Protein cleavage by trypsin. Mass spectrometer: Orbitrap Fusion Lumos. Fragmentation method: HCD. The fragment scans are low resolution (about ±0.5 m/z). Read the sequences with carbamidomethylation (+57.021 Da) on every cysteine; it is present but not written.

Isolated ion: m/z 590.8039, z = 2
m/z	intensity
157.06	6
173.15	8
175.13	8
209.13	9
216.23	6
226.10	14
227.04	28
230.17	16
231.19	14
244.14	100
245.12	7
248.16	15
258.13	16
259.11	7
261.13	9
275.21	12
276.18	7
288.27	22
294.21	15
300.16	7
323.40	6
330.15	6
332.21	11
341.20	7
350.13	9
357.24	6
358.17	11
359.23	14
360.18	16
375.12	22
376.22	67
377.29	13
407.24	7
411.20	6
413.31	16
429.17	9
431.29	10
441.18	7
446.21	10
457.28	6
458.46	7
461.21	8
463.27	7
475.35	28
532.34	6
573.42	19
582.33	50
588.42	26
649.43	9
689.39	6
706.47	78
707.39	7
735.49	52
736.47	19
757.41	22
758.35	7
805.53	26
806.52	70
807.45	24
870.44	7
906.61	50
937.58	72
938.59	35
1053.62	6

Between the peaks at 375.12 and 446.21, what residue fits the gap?
The residue matching the gap of 71.09 is alanine (A), residue mass 71.04.

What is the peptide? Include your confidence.
DQMAFLVTQK
Probability: 99%

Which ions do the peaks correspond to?
244.14 b2
706.47 b6
937.58 y8
806.52 y7
376.22 y3
735.49 y6
906.61 b8
938.59 y8 iso1
227.04 b2-NH3
475.35 y4
805.53 b7
588.42 y5
807.45 y7 iso1
375.12 b3
736.47 y6 iso1
258.13 y2-NH3
359.23 y3-NH3 or y6-H2O^2+
226.10 b2-H2O
377.29 y3 iso1
275.21 y2
358.17 b3-NH3
446.21 b4
429.17 b4-NH3
707.39 b6 iso1
689.39 b6-NH3
216.23 a2
357.24 b3-H2O
457.28 y4-H2O

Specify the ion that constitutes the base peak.
At m/z 244.14: b2, corresponding to the first 2 residues (DQ), charge 1+.